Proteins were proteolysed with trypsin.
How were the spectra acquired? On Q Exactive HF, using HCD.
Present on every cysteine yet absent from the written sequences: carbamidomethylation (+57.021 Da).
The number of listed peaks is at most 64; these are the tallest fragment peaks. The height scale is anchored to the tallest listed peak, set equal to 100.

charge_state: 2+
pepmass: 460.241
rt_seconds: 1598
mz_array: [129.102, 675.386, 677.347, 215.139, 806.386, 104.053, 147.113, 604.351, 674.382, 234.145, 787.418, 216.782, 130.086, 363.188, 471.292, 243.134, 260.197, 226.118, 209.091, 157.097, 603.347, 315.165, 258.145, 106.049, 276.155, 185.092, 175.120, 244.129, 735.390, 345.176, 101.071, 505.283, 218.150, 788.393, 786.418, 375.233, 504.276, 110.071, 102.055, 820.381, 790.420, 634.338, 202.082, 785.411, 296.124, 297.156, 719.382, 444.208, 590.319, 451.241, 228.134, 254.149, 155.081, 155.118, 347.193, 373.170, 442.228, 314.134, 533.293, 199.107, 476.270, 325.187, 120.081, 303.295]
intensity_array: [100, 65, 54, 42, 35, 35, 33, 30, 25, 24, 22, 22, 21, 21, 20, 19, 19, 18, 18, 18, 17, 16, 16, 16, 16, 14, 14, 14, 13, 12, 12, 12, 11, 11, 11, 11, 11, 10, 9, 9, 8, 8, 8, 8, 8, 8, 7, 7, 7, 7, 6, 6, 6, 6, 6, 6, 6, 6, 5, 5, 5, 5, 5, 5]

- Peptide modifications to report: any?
  No, nothing to report.

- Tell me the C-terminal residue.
  K = lysine.

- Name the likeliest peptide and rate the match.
  1) IESNLESK, 99%

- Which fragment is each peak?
  y1-H2O: 129.102
y6: 677.347
a2: 215.139
y7: 806.386
y1: 147.113
y2: 234.145
y1-NH3: 130.086
y3: 363.188
b2: 243.134
internal-SNL: 315.165
y3-H2O: 345.176
immonium E: 102.055
internal-SNL-H2O: 297.156
b4: 444.208
y5: 590.319
y4: 476.270

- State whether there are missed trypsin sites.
  None present.

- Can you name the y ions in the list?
  y1, y2, y3, y4, y5, y6 and y7.

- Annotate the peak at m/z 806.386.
  For m/z 806.386, the assignment is y7: the last 7 residues (ESNLESK), charge 1+.